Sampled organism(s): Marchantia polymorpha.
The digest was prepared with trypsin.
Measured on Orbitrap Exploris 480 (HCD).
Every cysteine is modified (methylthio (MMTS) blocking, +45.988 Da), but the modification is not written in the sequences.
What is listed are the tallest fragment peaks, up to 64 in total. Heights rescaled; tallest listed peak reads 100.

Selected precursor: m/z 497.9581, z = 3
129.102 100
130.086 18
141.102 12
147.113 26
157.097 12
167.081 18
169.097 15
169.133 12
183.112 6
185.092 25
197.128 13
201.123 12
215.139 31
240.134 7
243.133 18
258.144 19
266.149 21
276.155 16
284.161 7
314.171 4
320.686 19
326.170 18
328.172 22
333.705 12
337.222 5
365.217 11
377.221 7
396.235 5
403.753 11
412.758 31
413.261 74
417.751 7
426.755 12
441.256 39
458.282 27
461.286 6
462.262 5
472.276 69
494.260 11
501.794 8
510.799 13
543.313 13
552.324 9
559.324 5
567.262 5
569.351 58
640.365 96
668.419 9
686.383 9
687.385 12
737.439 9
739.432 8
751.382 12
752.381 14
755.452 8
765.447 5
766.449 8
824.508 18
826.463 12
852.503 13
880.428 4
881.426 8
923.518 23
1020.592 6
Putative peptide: RGNIKPSVPAPVEK
Match confidence: 99%
Runners-up: none
Theoretical neutral mass: 1490.8569 Da
Matched intensity: 77%
Organism: Marchantia polymorpha
Stretches of unproven order: R1-N3
Interpreted peaks: {"y1-H2O+": 129.102, "y1-NH3+": 130.086, "PA-CO internal": 141.102, "y1+": 147.113, "PS-CO internal": 157.097, "PS-H2O internal": 167.081, "PA internal": 169.097, "VP-CO internal": 169.133, "PS internal": 185.092, "VP internal": 197.128, "y2-H2O+": 258.144, "PAP internal": 266.149, "y2+": 276.155, "PSV internal": 284.161, "y6++": 320.686, "PVE internal": 326.170, "b3+": 328.172, "b6++": 333.705, "VPAP internal": 365.217, "b7++": 377.221, "a4+": 413.261, "b8-H2O++": 417.751, "b8++": 426.755, "b4+": 441.256, "y9++": 462.262, "y4+": 472.276, "PAPVE internal": 494.260, "b10-H2O++": 501.794, "b10++": 510.799, "y5+": 543.313, "b5-NH3+": 552.324, "b11++": 559.324, "b5+": 569.351, "y6+": 640.365, "y7+": 739.432, "a8+": 824.508, "y8+": 826.463, "b8+": 852.503, "y9+": 923.518, "b10+": 1020.592}